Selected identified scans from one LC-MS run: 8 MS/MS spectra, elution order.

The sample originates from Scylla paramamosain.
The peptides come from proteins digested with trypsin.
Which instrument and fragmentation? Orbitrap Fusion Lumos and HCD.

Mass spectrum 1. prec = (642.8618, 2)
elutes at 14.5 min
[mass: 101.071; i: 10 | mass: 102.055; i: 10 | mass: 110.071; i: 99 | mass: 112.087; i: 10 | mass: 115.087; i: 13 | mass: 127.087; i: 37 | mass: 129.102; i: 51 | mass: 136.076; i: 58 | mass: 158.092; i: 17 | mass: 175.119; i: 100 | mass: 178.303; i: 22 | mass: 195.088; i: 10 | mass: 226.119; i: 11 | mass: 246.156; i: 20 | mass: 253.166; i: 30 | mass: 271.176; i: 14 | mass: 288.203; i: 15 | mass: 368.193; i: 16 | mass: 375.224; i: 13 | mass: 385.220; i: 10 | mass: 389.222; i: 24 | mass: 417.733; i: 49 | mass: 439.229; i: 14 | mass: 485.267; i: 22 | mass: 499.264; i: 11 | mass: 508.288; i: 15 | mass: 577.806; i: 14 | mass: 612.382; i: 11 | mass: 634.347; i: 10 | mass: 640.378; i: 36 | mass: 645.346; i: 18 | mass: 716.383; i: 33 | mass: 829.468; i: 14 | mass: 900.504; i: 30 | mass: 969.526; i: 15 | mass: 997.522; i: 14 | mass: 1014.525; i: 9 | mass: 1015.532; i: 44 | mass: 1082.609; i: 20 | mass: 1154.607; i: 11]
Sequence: IRDAIAHGYIR, probability 99%
Modifications: none
Calculated monoisotopic mass: 1283.7099 Da
Error: -0.6 ppm
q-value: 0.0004
Protein: Tyrosinase copper-binding domain-containing protein (O3P69_015327, A0AAW0T520)
Species: Scylla paramamosain
Annotated peaks: Imm-H (110.071) | Imm-R-17 (112.087) | Imm-Y (136.076) | y(1)-17 (158.092) | y(1) (175.119) | int. HG (195.088) | b(2)-17 (253.166) | y(2)-17 (271.176) | y(2) (288.203) | b(3)-17 (368.193) | b(3) (385.220) | b(7)^2 (389.222) | b(8)^2 (417.733) | b(4)-17 (439.229) | b(9)^2 (499.264) | y(4) (508.288) | y(10)-17^2 (577.806) | a(6) (612.382) | precursor-17^2 (634.347) | b(6) (640.378) | y(5) (645.346) | y(6) (716.383) | y(7) (829.468) | y(8) (900.504) | a(9) (969.526) | b(9) (997.522) | y(9) (1015.532) | y(10)-17 (1154.607)

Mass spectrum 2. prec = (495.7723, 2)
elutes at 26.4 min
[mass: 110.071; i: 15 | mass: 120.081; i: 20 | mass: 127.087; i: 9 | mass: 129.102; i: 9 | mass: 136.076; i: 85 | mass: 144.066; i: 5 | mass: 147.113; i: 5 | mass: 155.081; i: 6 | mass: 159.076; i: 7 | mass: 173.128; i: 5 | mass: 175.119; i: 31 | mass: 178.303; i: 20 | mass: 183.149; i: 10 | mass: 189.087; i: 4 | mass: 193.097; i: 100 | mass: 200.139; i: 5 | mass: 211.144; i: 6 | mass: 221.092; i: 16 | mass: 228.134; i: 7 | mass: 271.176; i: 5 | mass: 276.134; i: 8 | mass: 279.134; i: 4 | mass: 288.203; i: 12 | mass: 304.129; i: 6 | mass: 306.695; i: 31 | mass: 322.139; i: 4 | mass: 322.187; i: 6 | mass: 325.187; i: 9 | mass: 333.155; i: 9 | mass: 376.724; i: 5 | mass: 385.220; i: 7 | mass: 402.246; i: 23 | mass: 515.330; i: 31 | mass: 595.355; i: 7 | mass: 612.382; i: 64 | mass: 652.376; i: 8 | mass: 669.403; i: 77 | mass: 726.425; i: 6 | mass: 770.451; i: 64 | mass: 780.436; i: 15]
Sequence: GYTGPLNLR, probability 99%
Modifications: none
Calculated monoisotopic mass: 989.5294 Da
Error: +0.6 ppm
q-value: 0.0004
Protein: P-type domain-containing protein (O3P69_010470, A0AAW0TUN8)
Species: Scylla paramamosain
Annotated peaks: int. GP-28 (127.087) | Imm-Y (136.076) | int. GP (155.081) | int. TG (159.076) | y(1) (175.119) | int. PL-28 (183.149) | a(2) (193.097) | int. LN-28 (200.139) | int. PL (211.144) | b(2) (221.092) | int. LN (228.134) | y(2)-17 (271.176) | y(2) (288.203) | b(3)-18 (304.129) | y(5)^2 (306.695) | b(3) (322.139) | int. PLN (325.187) | y(7)-18^2 (376.724) | y(3)-17 (385.220) | y(3) (402.246) | y(4) (515.330) | y(5)-17 (595.355) | y(5) (612.382) | y(6)-17 (652.376) | y(6) (669.403) | y(7) (770.451)

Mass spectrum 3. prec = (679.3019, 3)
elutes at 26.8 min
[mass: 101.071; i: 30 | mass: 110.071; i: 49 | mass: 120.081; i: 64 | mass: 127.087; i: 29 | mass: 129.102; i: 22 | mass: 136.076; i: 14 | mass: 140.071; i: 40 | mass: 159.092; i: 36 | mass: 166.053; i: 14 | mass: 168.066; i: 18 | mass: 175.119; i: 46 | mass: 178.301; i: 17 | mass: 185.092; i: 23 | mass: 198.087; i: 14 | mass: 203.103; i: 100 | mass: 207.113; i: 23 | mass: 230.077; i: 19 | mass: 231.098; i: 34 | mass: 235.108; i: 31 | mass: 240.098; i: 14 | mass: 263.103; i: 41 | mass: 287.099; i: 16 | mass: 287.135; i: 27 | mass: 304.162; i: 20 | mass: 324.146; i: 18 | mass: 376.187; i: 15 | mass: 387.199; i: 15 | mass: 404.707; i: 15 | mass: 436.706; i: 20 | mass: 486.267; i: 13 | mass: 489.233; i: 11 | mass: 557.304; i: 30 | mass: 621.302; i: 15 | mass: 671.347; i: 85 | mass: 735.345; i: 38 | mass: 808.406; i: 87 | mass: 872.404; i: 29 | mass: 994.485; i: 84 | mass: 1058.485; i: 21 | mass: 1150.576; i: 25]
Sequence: TEQSFNDGVWHNAVM(+15.99)ER, probability 90%
Modifications: oxidation on M15
Calculated monoisotopic mass: 2034.8854 Da
Error: -0.7 ppm
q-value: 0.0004
Protein: Laminin subunit alpha (O3P69_010835, A0AAW0TGI6)
Species: Scylla paramamosain
Annotated peaks: Imm-Q (101.071) | Imm-H (110.071) | Imm-F (120.081) | Imm-W (159.092) | y(1) (175.119) | a(2) (203.103) | b(2) (231.098) | int. NDG (287.099) | y(2)-17 (287.135) | y(2) (304.162) | y(3)-64 (387.199) | y(7)-64^2 (404.707) | y(7)^2 (436.706) | y(4)-64 (486.267) | y(5)-64 (557.304) | y(5) (621.302) | y(6)-64 (671.347) | y(6) (735.345) | y(7)-64 (808.406) | y(7) (872.404) | y(8)-64 (994.485) | y(8) (1058.485) | y(10)-64 (1150.576)

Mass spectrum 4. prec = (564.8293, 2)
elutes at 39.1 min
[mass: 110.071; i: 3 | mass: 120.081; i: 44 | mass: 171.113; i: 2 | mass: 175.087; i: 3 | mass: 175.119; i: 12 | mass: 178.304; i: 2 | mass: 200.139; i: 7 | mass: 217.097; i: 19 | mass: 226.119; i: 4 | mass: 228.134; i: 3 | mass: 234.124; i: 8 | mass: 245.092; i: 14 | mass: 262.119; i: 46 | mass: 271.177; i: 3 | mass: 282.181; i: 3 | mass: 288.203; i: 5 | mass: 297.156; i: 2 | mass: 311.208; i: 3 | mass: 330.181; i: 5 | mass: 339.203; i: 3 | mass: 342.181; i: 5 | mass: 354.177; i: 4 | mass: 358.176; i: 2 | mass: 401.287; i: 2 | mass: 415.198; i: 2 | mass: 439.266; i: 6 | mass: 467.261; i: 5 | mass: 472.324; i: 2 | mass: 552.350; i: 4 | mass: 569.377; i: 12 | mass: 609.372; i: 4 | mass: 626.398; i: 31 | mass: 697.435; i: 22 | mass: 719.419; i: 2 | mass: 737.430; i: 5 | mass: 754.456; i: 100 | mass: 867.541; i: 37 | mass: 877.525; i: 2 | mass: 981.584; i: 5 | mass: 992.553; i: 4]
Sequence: FNIGAGPAIIR, probability 99%
Modifications: none
Calculated monoisotopic mass: 1127.6451 Da
Error: -1.0 ppm
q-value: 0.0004
Protein: Basement membrane-specific heparan sulfate proteoglycan core protein (O3P69_003490, A0AAW0UMJ9)
Species: Scylla paramamosain
Annotated peaks: Imm-F (120.081) | int. IG (171.113) | y(1) (175.119) | int. NI-28 (200.139) | int. AGP (226.119) | int. NI (228.134) | a(2) (234.124) | b(2)-17 (245.092) | b(2) (262.119) | y(2)-17 (271.177) | int. PAI (282.181) | y(2) (288.203) | int. AGPA (297.156) | int. GPAI (339.203) | b(3)-17 (358.176) | y(3) (401.287) | b(4)-17 (415.198) | y(4) (472.324) | y(5)-17 (552.350) | y(5) (569.377) | y(6)-17 (609.372) | y(6) (626.398) | y(7) (697.435) | y(8)-17 (737.430) | y(8) (754.456) | y(9) (867.541) | y(10) (981.584)

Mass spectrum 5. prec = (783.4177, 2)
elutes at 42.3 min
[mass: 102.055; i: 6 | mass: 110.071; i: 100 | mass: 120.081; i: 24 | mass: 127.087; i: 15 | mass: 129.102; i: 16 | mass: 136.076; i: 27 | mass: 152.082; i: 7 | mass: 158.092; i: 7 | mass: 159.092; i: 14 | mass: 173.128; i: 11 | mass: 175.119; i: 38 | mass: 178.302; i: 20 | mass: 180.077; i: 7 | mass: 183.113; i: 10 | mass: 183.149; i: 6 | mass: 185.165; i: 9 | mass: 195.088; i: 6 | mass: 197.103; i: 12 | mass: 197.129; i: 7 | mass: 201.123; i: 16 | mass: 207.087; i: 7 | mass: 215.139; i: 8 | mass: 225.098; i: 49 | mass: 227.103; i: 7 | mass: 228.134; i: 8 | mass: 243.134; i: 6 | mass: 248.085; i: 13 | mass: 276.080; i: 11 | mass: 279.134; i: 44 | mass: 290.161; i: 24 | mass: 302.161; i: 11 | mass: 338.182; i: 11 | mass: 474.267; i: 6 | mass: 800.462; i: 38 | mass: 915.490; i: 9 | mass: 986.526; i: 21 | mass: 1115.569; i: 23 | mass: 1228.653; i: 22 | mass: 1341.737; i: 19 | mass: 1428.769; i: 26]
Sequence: HSLLEADINVLGER, probability 99%
Modifications: none
Calculated monoisotopic mass: 1564.8209 Da
Error: -0.0 ppm
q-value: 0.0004
Protein: Spectrin beta chain (O3P69_005118, A0AAW0UD94)
Species: Scylla paramamosain
Annotated peaks: Imm-E (102.055) | Imm-H (110.071) | y(1)-17 (158.092) | int. SL-28 (173.128) | y(1) (175.119) | int. SL-18 (183.113) | a(2) (197.103) | int. SL (201.123) | b(2)-18 (207.087) | int. LE-28 (215.139) | b(2) (225.098) | int. IN (228.134) | int. LE (243.134) | b(3) (338.182) | y(4) (474.267) | y(7) (800.462) | y(8) (915.490) | y(9) (986.526) | y(10) (1115.569) | y(11) (1228.653) | y(12) (1341.737) | y(13) (1428.769)

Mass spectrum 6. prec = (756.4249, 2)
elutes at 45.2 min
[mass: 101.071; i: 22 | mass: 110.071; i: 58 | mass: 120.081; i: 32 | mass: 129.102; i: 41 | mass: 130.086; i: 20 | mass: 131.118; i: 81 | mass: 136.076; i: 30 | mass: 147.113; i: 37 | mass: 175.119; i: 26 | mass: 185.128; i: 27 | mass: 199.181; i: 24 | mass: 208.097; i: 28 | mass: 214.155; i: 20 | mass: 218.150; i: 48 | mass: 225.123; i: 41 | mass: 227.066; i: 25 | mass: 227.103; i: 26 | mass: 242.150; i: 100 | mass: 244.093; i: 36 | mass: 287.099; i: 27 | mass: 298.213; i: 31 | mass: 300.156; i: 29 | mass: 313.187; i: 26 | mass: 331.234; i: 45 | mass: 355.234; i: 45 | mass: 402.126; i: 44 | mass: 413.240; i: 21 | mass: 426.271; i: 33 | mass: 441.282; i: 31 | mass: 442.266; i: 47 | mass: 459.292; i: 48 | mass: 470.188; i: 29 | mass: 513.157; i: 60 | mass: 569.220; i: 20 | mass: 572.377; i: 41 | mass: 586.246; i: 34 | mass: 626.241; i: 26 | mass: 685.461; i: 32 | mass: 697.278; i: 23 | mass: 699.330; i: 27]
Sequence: IQDGNDIALIQLAK, probability 99%
Modifications: none
Calculated monoisotopic mass: 1510.8355 Da
Error: -0.2 ppm
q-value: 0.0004
Protein: Peptidase S1 domain-containing protein (O3P69_014856, A0AAW0TZH5)
Species: Scylla paramamosain
Annotated peaks: Imm-Q (101.071) | y(1)-18 (129.102) | y(1)-17 (130.086) | y(1) (147.113) | a(2) (214.155) | y(2) (218.150) | b(2)-17 (225.123) | b(2) (242.150) | int. DGN (287.099) | int. IAL (298.213) | int. DIA (300.156) | int. QLA (313.187) | y(3) (331.234) | int. LIQ (355.234) | int. DGND (402.126) | int. DIAL (413.240) | int. ALIQ (426.271) | y(4)-18 (441.282) | y(4)-17 (442.266) | y(4) (459.292) | y(5) (572.377) | b(6)-17 (626.241) | y(6) (685.461)

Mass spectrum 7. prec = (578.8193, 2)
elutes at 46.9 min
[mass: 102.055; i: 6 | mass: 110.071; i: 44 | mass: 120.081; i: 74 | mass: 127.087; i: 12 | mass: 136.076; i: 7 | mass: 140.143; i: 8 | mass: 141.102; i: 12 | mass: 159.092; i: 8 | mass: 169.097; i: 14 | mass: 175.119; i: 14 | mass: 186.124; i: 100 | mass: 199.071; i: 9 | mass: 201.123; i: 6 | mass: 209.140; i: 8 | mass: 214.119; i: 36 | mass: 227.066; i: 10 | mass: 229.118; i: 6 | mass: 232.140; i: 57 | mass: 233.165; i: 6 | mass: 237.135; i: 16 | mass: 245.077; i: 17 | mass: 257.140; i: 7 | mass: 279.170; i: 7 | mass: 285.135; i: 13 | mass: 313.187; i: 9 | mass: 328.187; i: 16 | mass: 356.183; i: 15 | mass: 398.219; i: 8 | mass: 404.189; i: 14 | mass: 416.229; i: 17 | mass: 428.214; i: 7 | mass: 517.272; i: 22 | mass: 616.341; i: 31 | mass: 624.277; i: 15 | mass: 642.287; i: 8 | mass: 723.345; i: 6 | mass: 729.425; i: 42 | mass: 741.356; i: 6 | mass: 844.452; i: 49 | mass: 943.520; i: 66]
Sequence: NVVDIVLGDGR, probability 99%
Modifications: none
Calculated monoisotopic mass: 1155.6248 Da
Error: -0.6 ppm
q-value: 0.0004
Protein: FAS1 domain-containing protein (O3P69_006221, A0AAW0U9L5)
Species: Scylla paramamosain
Annotated peaks: y(1) (175.119) | a(2) (186.124) | int. DI-28 (201.123) | b(2) (214.119) | int. DI (229.118) | y(2) (232.140) | b(3) (313.187) | int. VDI (328.187) | y(4) (404.189) | b(4) (428.214) | y(5) (517.272) | y(6) (616.341) | y(7) (729.425) | y(8) (844.452) | y(9) (943.520)

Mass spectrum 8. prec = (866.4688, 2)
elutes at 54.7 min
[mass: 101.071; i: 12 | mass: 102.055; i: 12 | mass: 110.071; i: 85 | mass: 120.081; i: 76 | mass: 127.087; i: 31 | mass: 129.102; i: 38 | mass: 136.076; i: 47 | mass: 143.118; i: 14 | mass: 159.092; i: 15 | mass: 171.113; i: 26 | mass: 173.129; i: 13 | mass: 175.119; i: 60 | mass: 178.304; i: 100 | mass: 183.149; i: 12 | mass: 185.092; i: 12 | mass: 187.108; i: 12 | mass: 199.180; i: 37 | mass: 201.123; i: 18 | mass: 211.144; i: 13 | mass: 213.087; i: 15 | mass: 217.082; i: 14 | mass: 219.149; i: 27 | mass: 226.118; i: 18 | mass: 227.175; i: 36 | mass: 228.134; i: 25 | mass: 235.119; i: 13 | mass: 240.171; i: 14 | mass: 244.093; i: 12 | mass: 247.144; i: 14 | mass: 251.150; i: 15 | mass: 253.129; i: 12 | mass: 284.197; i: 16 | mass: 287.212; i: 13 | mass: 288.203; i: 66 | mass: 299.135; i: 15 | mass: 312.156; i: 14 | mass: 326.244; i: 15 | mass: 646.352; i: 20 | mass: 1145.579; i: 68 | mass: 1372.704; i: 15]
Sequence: VFLGGLPSNLTETDLR, probability 90%
Modifications: none
Calculated monoisotopic mass: 1730.9203 Da
Error: +1.6 ppm
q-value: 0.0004
Protein: RRM domain-containing protein (O3P69_005910, A0AAW0U595)
Species: Scylla paramamosain
Annotated peaks: Imm-E (102.055) | Imm-F (120.081) | y(1) (175.119) | a(2) (219.149) | int. LGG (228.134) | b(2) (247.144) | y(2) (288.203) | int. PSN (299.135) | y(10) (1145.579) | y(13) (1372.704)